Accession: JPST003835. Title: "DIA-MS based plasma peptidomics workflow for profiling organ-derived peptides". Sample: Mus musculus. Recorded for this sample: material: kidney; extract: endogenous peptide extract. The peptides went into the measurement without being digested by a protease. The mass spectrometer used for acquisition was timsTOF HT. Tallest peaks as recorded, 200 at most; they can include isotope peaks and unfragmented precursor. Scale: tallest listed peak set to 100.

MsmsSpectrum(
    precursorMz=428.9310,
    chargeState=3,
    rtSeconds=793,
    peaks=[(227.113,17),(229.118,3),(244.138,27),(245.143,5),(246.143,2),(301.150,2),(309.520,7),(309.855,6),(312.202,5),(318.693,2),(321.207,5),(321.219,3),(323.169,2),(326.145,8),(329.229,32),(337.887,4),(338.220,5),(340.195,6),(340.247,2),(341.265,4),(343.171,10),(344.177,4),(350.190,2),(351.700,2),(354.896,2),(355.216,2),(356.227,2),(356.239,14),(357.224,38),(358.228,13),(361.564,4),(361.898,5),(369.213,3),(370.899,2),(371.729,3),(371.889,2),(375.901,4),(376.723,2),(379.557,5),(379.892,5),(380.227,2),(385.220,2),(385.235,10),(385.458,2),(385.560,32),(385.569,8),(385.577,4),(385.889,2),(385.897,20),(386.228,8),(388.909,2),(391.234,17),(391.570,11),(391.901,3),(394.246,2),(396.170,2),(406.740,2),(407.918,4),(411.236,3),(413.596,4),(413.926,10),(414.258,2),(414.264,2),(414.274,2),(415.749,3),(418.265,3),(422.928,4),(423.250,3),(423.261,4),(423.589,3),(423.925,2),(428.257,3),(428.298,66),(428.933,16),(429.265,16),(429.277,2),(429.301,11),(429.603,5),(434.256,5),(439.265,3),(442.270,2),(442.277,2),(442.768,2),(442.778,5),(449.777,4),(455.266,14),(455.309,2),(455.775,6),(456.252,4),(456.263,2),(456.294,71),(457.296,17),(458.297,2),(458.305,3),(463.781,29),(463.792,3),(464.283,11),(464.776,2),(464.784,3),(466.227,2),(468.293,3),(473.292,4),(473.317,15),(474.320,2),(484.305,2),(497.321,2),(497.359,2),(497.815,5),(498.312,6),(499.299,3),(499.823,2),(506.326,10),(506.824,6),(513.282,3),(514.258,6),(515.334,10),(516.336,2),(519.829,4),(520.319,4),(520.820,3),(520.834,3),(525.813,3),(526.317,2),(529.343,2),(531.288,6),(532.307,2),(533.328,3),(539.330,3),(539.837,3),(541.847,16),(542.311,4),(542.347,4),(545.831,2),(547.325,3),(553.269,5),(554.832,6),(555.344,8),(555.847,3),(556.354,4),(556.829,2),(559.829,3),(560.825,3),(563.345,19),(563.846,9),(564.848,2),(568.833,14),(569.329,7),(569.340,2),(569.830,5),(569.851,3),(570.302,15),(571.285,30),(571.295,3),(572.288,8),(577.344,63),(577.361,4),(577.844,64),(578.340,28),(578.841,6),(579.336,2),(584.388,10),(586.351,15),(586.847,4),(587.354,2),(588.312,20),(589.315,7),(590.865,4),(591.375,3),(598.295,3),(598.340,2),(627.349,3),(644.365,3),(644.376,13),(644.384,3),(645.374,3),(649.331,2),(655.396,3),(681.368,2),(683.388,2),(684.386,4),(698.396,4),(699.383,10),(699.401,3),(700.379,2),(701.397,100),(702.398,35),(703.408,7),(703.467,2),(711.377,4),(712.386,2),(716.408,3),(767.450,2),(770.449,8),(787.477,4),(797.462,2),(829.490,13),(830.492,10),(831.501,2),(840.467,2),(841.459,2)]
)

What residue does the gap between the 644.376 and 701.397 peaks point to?
The gap equals 57.021 and corresponds to glycine (G), which has a residue mass of 57.021.

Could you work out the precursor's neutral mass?
In daltons, 1283.771, from (m/z − 1.00728) × 3.

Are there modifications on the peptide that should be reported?
No, none.

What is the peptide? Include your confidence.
{"SRLVKGERINI": 0.99}

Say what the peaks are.
246.143 y2+, 515.334 y4+, 644.376 y5+, 701.397 y6+, 829.490 y7+, 464.776 y8++, 244.138 b2+, 357.224 b3+, 456.294 b4+, 584.388 b5+, 321.207 b6++, 770.449 b7+, 463.781 b8++, 520.319 b9++, 577.344 b10++, 229.118 y2-NH3+, 497.321 y4-H2O+, 498.312 y4-NH3+, 627.349 y5-NH3+, 683.388 y6-H2O+, 406.740 y7-NH3++, 455.775 y8-H2O++, 456.263 y8-NH3++, 590.865 y10-NH3++, 227.113 b2-NH3+, 340.195 b3-NH3+, 439.265 b4-NH3+, 312.202 b6-H2O++, 376.723 b7-H2O++, 455.266 b8-NH3++, 568.833 b10-NH3++, 329.229 a3+, 428.298 a4+, 422.928 p-H2O+++, 423.250 p-NH3+++, 428.933 p+++, 343.171 internal GER, 497.359 internal RLVK, 513.282 internal ERIN, 245.143 b2+ isotope, 344.177 internal GER isotope, 358.228 b3+ isotope, 423.261 p-H2O+++ isotope, 423.589 p-NH3+++ isotope, 423.925 p-NH3+++ 2nd isotope, 429.265 p+++ isotope, 429.603 p+++ 2nd isotope, 457.296 b4+ isotope, 458.297 b4+ 2nd isotope, 464.283 b8++ isotope, 464.784 b8++ 2nd isotope, 516.336 y4+ isotope, 520.820 b9++ isotope, 577.844 b10++ isotope, 578.340 b10++ 2nd isotope, 578.841 b10++ 3rd isotope, 645.374 y5+ isotope, 702.398 y6+ isotope, 703.408 y6+ 2nd isotope, 830.492 y7+ isotope, 831.501 y7+ 2nd isotope

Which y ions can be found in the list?
y2, y4, y5, y6, y7 and y8.

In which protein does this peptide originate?
Phytanoyl-CoA dioxygenase, peroxisomal (Phyh, O35386), residues 328 to 338.

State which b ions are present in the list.
b2, b3, b4, b5, b6, b7, b8, b9 and b10.

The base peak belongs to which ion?
m/z 701.397 is labelled y6+, which refers to the last 6 residues (GERINI), charge 1+.